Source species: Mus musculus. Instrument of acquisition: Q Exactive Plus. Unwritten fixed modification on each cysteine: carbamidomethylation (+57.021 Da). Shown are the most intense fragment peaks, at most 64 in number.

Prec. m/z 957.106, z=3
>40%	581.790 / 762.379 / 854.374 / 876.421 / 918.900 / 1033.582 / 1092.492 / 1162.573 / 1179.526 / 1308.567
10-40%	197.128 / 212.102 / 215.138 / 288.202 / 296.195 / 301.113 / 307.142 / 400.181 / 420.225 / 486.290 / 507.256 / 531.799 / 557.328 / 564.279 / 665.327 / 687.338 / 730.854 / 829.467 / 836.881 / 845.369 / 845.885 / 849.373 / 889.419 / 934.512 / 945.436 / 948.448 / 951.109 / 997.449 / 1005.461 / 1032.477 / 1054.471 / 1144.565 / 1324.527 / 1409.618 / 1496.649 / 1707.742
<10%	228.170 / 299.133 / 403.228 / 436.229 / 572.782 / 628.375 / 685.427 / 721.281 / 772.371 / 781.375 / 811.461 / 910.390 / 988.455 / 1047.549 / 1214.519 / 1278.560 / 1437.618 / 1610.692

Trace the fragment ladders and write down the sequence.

A neutral mass of 2868.296 Da follows from the precursor at m/z 957.106 with charge 3+.

y ions in order from the C-terminus, measured from water plus a proton (19.018):
y2 307.142: +288.124 = perhaps C(+57.02) + K (order unknown)
y3 420.225: +113.083 = L/I
y4 507.256: +87.031 = S
y5 564.279: +57.023 = G
y6 665.327: +101.048 = T
y7 762.379: +97.052 = P
y8 876.421: +114.042 = N
y9 1005.461: +129.040 = E
y10 1092.492: +87.031 = S
y11 1179.526: +87.034 = S
y12 1308.567: +129.041 = E
y13 1409.618: +101.051 = T
y14 1496.649: +87.031 = S
y15 1610.692: +114.043 = N
y16 1707.742: +97.050 = P
MH+ - last y ion: 1161.56 = residues left unassigned

b ions, from the N-terminus, starting at a proton (1.007):
b2 215.138: +214.131 = perhaps L/I + T (order unknown)
b ion 557.328: +342.190 = perhaps R + W (order unknown)
b ion 685.427: +128.099 = K
b ion 1047.549: +362.122 = residues left unassigned
b ion 1162.573: +115.024 = D

Sequence with mass gaps: <214.131><342.190>K<362.122>DPNSTESSENPTGSL<288.124>. Leu and Ile weigh the same, so both are written L.

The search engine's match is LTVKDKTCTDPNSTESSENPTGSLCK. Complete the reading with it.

- LT: calculated 214.132, observed 214.131
- VKD: calculated 342.190, observed 342.190
- TC[+57.0215]T: calculated 362.126, observed 362.122
- C[+57.0215]K: calculated 288.126, observed 288.124
Total: 2868.312 Da calculated, 2868.296 Da from the precursor.

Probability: 0.99
Labelled peaks:
197.128 b2-H2O
212.102 internal PN
215.138 b2
228.170 internal VK
296.195 b3-H2O
299.133 internal PNS
307.142 y2
400.181 internal PNST
420.225 y3
507.256 y4
557.328 b5
564.279 y5
572.782 b10-H2O^2+
581.790 b10^2+
665.327 y6
685.427 b6
687.338 b12^2+
730.854 b13^2+
762.379 y7
772.371 b14-H2O^2+
781.375 b14^2+
845.369 y16-H2O^2+
854.374 y16^2+
876.421 y8
889.419 b16^2+
951.109 p-H2O^3+
997.449 b18^2+
1005.461 y9
1047.549 b9
1054.471 b19^2+
1092.492 y10
1144.565 b10-H2O
1162.573 b10
1179.526 y11
1214.519 y22^2+
1278.560 y23^2+
1308.567 y12
1409.618 y13
1496.649 y14
1610.692 y15
1707.742 y16